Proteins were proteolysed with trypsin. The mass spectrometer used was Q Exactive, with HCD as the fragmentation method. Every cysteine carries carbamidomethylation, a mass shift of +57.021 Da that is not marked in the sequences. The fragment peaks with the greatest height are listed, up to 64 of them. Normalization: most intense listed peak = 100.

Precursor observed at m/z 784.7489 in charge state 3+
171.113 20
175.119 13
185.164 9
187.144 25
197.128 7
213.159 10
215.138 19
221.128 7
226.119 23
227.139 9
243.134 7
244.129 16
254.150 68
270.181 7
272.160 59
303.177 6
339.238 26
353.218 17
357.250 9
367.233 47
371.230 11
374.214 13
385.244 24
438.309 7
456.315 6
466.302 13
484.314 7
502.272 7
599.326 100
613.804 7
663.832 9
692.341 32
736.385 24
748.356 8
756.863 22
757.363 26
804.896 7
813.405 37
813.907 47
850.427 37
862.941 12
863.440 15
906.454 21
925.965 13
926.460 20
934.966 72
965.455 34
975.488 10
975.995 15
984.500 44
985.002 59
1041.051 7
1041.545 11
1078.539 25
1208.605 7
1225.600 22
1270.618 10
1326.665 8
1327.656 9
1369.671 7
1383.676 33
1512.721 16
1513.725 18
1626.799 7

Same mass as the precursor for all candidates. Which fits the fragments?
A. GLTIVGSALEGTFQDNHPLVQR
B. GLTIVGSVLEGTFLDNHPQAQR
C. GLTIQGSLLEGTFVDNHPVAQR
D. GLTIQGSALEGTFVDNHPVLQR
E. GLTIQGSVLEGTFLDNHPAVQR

Result: B, GLTIVGSVLEGTFLDNHPQAQR.

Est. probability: 0.99
Identified fragments: b2 171.11, y1 175.12, int(IV-CO) 185.16, int(LT-CO) 187.14, int(LT-H2O) 197.13, int(IV) 213.16, int(LT) 215.14, int(PQ) 226.12, int(LE) 243.13, int(VGS) 244.13, b3-H2O 254.15, int(IVG) 270.18, b3 272.16, y2 303.18, a4 357.25, b4-H2O 367.23, int(TIVG) 371.23, y3 374.21, b4 385.24, a5 456.32, b5-H2O 466.30, b5 484.31, y4 502.27, y5 599.33, y11^2+ 663.83, y12^2+ 692.34, y6 736.39, y13-NH3^2+ 748.36, y13^2+ 756.86, y13^2+ M+1 757.36, y14-NH3^2+ 804.90, y14^2+ 813.41, y14^2+ M+1 813.91, y7 850.43, y15^2+ 862.94, y15^2+ M+1 863.44, y16^2+ 906.45, y17-H2O^2+ 925.97, y17-NH3^2+ 926.46, y17^2+ 934.97, y8 965.46, y18-H2O^2+ 975.49, y18-NH3^2+ 976.00, y18^2+ 984.50, y18^2+ M+1 985.00, y19^2+ 1041.05, y19^2+ M+1 1041.55, y9 1078.54, y10 1225.60, y11 1326.67, y11 M+1 1327.66, y12 1383.68, y13 1512.72, y13 M+1 1513.73